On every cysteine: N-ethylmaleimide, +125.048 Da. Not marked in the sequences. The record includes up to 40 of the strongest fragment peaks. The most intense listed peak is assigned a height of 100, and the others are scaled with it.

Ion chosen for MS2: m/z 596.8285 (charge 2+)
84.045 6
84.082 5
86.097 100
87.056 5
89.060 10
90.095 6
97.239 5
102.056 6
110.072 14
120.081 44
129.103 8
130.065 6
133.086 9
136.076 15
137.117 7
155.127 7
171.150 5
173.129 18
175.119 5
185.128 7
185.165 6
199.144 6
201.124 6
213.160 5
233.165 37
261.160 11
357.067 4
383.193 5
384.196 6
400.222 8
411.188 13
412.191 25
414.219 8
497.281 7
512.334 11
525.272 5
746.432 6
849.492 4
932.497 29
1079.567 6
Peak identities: immonium L/I 86.097, immonium F 120.081, a2 233.165, y8 932.497, b2 261.160, y4 512.334, y1 155.127, y1-H2O 137.117, y6 746.432, y9 1079.567, immonium E-H2O 84.045, immonium E 102.056
Possible identities:
- LFGESFPLFK(+8.01) (high)
Modified residues: a heavy SILAC label on K10
Elemental formula: C54[13C]6H85N9[15N]2O14
Monoisotopic mass: 1191.6419 Da
Error: +0.4 ppm
Intensity explained: 54%
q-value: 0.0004
Protein match: Kelch-like protein diablo (KLHL18, Q9VGE5)
Location: 21-30
Protein's organism: Drosophila melanogaster
Order not shown by the fragments: G3-E4, S5-F6, P7-F9

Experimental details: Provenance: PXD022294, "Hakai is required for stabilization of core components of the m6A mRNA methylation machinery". Sample source (organism): Drosophila melanogaster. Conditions of this sample: strain: S2R+; material: cells; silac mix: Hakai knockdown (heavy) vs lacZ control knockdown (light), forward. Proteins were digested with trypsin. Acquisition: HCD on Q Exactive Plus.